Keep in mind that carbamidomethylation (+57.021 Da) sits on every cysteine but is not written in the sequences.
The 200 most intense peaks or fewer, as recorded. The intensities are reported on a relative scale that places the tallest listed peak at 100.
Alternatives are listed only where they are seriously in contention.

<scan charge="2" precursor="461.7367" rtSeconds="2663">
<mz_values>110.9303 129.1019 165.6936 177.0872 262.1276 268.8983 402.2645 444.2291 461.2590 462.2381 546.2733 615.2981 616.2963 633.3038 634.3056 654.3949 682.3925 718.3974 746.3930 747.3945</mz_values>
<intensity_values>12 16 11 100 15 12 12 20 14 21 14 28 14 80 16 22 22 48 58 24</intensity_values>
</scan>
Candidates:
1) M(ox)REISISA: 90%
Formula: C37H67N11O14S; Calculated monoisotopic mass: 921.4590 Da; Precursor mass error: -0.1 ppm; Share of listed intensity explained: 64%; Backbone bonds with an ion: 3 of 7; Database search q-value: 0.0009; Taxon: Hypsibius exemplaris; Residues the ladder does not order: M1-I4, S7-A8
What each peak is: y2 (177.0872); b4 (546.2733); b5 (633.3038); b6 (746.3930); b5-H2O (615.2981); b6-CH4SO (682.3925); b5-H2O isotope (616.2963); b5 isotope (634.3056); b6 isotope (747.3945)

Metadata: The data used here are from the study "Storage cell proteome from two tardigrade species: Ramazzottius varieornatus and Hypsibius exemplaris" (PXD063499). Organisms in this study: Ramazzottius varieornatus and Hypsibius exemplaris. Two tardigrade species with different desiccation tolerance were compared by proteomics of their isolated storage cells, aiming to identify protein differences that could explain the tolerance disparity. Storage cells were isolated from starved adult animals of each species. Sample details: material: storage cells; treatment: starved 48 h. Protease for the digest: trypsin. Spectra from Orbitrap Exploris 480, fragmentation method HCD.